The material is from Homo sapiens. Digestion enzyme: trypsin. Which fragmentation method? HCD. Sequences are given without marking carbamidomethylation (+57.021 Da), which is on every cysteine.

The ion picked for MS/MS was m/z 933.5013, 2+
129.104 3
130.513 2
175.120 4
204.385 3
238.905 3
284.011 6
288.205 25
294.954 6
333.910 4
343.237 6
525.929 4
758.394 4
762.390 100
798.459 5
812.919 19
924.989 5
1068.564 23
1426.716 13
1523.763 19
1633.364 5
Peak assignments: 175.120 is y1 | 288.205 is y2 | 758.394 is y7 | 1068.564 is y10 | 1426.716 is y13 | 1523.763 is y14 | 762.390 is y14(2+) | 812.919 is y15(2+) | 343.237 is b3 | 798.459 is b7 | 924.989 is precursor-NH3(2+)
Suggested sequence: KITPPFNPNVSGPNDLR (probable)
Modifications: none
Monoisotopic mass: 1864.9795 Da
Precursor mass error: +4.6 ppm
Protein: Serine/threonine-protein kinase Sgk1 (SGK1, O00141)
Order not shown by the fragments: K1-I2, P5-N7, P8-V10, S11-D15